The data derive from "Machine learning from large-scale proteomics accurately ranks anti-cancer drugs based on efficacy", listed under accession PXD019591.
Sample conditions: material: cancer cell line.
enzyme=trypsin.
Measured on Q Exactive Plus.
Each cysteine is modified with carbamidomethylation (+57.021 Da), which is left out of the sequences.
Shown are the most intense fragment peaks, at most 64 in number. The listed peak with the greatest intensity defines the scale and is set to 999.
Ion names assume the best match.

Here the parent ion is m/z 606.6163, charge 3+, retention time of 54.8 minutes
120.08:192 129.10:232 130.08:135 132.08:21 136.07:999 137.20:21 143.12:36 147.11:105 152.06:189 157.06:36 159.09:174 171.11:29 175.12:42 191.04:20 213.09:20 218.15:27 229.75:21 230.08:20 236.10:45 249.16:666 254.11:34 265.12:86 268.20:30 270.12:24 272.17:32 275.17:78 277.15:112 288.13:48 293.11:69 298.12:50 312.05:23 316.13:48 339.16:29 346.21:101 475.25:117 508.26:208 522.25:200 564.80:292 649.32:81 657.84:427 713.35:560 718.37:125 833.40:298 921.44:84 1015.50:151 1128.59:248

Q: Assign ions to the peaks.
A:
  129.10 y(1)-H2O+
  136.07 imm(Y)
  147.11 y(1)+
  159.09 imm(W)
  218.15 y(2)+
  249.16 a(2)+
  265.12 int YE-CO
  275.17 y(3)+
  277.15 b(2)+
  288.13 int EW-CO
  293.11 int YE
  298.12 int EW-H2O
  316.13 int EW
  346.21 y(4)+
  475.25 y(5)+
  508.26 y(10)-H3PO4++
  564.80 y(11)-H3PO4++
  657.84 y(12)-H3PO4++
  718.37 y(7)+
  833.40 y(8)+
  1015.50 y(10)-H3PO4+
  1128.59 y(11)-H3PO4+

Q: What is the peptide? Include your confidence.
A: LYEWIS(ph)IDKDEAGAK (confidence 99%)

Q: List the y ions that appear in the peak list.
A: y1, y2, y3, y4, y5, y7 and y8.

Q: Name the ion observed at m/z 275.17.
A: That's y(3)+ at m/z 275.17, in other words the last 3 residues (GAK), charge 1+.